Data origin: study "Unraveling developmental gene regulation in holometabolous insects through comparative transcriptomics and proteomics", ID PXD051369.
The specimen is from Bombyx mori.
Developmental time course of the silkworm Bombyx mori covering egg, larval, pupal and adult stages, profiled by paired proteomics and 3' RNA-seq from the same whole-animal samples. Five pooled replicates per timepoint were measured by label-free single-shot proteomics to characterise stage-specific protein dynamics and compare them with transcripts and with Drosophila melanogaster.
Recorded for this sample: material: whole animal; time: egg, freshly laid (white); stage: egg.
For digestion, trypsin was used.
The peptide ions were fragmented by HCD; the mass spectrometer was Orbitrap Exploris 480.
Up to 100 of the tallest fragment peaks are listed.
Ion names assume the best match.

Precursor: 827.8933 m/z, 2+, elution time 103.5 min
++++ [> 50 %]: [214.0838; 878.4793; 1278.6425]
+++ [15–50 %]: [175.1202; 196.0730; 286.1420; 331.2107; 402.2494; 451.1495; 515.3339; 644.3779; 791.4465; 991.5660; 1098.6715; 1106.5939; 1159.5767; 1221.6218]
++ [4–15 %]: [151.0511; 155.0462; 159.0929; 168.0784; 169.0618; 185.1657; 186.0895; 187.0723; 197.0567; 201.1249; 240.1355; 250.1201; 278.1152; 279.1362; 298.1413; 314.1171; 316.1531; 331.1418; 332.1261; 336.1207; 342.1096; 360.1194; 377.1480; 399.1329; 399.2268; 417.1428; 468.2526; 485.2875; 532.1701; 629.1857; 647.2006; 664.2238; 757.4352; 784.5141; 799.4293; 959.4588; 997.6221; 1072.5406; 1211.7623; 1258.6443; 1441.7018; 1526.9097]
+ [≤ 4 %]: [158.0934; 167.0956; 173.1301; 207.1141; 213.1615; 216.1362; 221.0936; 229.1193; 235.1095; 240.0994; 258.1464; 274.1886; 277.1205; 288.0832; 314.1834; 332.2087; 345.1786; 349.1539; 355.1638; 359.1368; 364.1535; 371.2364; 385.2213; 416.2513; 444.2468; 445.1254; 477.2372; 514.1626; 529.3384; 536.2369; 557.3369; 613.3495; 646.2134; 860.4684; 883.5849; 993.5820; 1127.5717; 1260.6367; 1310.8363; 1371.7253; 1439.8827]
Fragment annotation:
  175.12 y1
  274.19 y2
  331.21 y3
  402.25 y4
  515.33 y5
  644.38 y6
  791.45 y7
  878.48 y8
  991.57 y9
  1106.59 y10
  1221.62 y11
  1278.64 y12
  1441.70 y13
  214.08 b2
  377.15 b3
  664.22 b6
  158.09 y1-NH3
  314.18 y3-NH3
  385.22 y4-NH3
  860.47 y8-H2O
  1260.64 y12-H2O
  196.07 b2-H2O
  197.06 b2-NH3
  359.14 b3-H2O
  360.12 b3-NH3
  417.14 b4-NH3
  532.17 b5-NH3
  646.21 b6-H2O
  647.20 b6-NH3
  186.09 a2
  349.15 a3
  173.13 internal-IS-CO
  201.12 internal-IS
  207.11 internal-SF-CO
  221.09 internal-YG
  229.12 internal-DI
  235.11 internal-SF
  250.12 internal-NY-CO
  277.12 internal-FE
  278.12 internal-NY
  288.08 internal-GDD
  298.14 internal-DIS-H2O
  316.15 internal-DIS
  336.12 internal-YGD
  364.15 internal-SFE
  451.15 internal-YGDD
  477.24 internal-ISFE
Peptide: [Acetyl]-GNYGDDISFELAGVR (prob. 35%)
Observed mass: 1653.772 Da